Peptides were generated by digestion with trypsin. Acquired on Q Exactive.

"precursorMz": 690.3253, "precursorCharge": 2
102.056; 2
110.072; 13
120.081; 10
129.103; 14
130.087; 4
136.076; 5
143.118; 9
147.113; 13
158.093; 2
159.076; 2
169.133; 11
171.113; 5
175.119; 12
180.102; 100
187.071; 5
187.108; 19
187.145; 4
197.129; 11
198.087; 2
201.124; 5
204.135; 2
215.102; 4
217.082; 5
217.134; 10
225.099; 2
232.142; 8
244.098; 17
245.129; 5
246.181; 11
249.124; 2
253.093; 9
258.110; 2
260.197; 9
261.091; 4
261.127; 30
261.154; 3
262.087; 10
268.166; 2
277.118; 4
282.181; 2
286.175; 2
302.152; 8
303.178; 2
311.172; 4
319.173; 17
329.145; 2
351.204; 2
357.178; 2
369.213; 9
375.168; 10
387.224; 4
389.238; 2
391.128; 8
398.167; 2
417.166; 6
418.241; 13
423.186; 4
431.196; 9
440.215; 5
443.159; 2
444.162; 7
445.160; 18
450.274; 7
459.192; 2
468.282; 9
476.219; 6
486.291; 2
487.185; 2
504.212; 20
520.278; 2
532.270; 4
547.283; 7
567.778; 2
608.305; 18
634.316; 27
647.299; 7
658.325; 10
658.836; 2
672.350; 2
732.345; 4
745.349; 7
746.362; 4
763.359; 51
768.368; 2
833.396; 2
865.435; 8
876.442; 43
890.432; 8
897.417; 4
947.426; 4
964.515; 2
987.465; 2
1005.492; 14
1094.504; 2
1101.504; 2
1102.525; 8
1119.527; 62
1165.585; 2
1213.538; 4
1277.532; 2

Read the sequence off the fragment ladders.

The neutral mass of the precursor (m/z 690.3253, 2+) is 1378.636 Da.

The y series goes from the C-terminus, and its starting value is water plus a proton (19.018):
y1 175.119: +156.101 = R
y2 232.142: +57.023 = G
y3 319.173: +87.031 = S
y4 418.241: +99.068 = V
y5 547.283: +129.042 = E
y6 634.316: +87.033 = S
y7 763.359: +129.043 = E
y8 876.442: +113.083 = L/I
y9 1005.492: +129.050 = E
y10 1119.527: +114.035 = N
End of the y ladder to MH+: 260.12 = tentatively L/I + M(+15.99), or P + Y, order unknown

b series | from N-terminus | start H+ (1.007):
b2 261.127: +260.120 = tentatively L/I + M(+15.99), or P + Y, order unknown
b3 375.168: +114.041 = N
b4 504.212: +129.044 = E

Putting the steps together: {260.120}NELESEVSGR. This is not a full sequence. Mass does not tell L from I, so L stands for either.

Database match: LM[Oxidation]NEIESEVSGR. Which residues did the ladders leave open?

Gap 260.120 -> LM[Oxidation] (260.119)
Peptide mass: 1378.640 Da (calculated).

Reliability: high
Peak identities:
175.119  y1 +R
232.142  y2 +G
319.173  y3 +S
418.241  y4 +V
547.283  y5 +E
634.316  y6 +S
763.359  y7 +E
876.442  y8 +I
1005.492  y9 +E
1119.527  y10 +N
261.127  b2 +LM[Oxidation]
375.168  b3 +N
504.212  b4 +E
158.093  y1-NH3
745.349  y7-H2O
987.465  y9-H2O
197.129  b2-CH4SO
311.172  b3-CH4SO
440.215  b4-CH4SO
487.185  b4-NH3
476.219  a4
658.325  parent-CH4SO(2+)
357.178  int(NEI)
391.128  int(M[Oxidation]NE)
102.056  Imm-E